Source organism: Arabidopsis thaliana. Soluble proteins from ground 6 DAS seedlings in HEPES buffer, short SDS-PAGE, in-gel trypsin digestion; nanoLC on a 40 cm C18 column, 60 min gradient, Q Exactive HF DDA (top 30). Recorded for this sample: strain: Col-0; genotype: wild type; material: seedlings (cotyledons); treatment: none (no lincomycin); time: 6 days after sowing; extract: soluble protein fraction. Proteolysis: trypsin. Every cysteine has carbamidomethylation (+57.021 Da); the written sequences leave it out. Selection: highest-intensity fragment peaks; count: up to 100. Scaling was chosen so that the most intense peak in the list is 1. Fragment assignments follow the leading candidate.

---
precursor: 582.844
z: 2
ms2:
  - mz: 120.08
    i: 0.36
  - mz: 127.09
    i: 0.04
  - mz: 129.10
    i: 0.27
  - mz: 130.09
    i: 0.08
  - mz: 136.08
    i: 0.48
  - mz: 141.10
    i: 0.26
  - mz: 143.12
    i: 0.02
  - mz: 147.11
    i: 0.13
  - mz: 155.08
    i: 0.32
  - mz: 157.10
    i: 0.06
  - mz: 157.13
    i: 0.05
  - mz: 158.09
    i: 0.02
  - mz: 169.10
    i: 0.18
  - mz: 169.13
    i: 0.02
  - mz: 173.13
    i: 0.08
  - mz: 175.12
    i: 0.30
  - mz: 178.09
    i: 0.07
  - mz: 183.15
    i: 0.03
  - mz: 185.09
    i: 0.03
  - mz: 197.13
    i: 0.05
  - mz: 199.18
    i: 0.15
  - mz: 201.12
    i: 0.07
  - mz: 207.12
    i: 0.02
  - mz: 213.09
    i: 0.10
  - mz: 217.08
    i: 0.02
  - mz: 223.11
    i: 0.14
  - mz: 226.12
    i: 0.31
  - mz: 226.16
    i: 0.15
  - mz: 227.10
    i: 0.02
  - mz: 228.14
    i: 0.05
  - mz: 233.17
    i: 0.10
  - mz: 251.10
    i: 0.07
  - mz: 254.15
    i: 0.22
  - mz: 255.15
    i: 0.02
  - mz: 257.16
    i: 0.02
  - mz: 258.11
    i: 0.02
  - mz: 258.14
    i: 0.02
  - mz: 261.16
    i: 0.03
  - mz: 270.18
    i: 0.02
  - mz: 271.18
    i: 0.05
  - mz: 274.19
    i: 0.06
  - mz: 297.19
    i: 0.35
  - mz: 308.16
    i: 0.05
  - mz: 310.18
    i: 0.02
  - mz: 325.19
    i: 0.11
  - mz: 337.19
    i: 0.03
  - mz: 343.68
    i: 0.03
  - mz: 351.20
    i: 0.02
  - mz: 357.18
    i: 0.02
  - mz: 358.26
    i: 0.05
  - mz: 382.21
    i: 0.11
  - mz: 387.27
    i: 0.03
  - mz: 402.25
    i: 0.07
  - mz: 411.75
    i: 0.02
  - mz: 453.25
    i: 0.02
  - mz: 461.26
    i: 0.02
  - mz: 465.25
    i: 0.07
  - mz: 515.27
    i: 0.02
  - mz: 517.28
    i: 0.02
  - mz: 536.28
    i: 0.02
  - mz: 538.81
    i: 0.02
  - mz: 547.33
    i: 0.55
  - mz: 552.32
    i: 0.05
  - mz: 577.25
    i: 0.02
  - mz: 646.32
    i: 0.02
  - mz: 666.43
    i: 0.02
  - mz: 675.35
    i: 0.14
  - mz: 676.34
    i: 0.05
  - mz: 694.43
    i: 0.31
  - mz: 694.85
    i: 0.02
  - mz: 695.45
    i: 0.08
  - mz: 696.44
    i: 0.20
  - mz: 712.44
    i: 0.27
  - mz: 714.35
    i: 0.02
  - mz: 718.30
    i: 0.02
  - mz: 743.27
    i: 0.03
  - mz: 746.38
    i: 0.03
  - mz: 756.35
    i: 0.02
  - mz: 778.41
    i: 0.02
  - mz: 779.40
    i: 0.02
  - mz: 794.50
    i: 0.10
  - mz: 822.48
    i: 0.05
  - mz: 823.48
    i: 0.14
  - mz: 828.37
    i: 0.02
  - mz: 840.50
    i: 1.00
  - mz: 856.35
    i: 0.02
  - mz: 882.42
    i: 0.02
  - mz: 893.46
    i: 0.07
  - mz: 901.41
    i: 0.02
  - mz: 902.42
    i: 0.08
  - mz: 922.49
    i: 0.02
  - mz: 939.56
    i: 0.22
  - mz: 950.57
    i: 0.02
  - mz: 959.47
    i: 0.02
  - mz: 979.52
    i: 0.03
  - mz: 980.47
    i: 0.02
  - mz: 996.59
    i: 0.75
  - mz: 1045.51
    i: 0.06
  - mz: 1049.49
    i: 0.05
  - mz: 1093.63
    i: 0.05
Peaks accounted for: y(1) +R = 175.12; y(2) +V = 274.19; y(3) +I = 387.27; y(6) +T[Formyl]PV = 712.44; y(7) +Q = 840.50; y(8) +V = 939.56; y(9) +G = 996.59; y(10) +P = 1093.63; y(10)^2 = 547.33; b(2) +AP = 169.10; b(3) +G = 226.12; b(4) +V = 325.19; b(5) +Q = 453.25; b(8) +T[Formyl]PV = 778.41; y(1)-17 = 158.09; y(2)-17 = 257.16; y(6)-18 = 694.43; y(7)-18 = 822.48; y(7)-17 = 823.48; y(7)-18^2 = 411.75; y(10)-17^2 = 538.81; a(2) = 141.10; a(4) = 297.19; int. PG-28 = 127.09; int. GV-28 = 129.10; int. PG = 155.08; int. GV = 157.10; int. PV-28 = 169.13; int. PV = 197.13; int. T[Formyl]P = 227.10; int. VQ = 228.14; int. PGV = 254.15; int. QT[Formyl] = 258.11; int. VQT[Formyl] = 357.18; int. PGVQ = 382.21
Shortlist:
  APGVQT[Formyl]PVIVR [75%]
  another sequence or form [25%]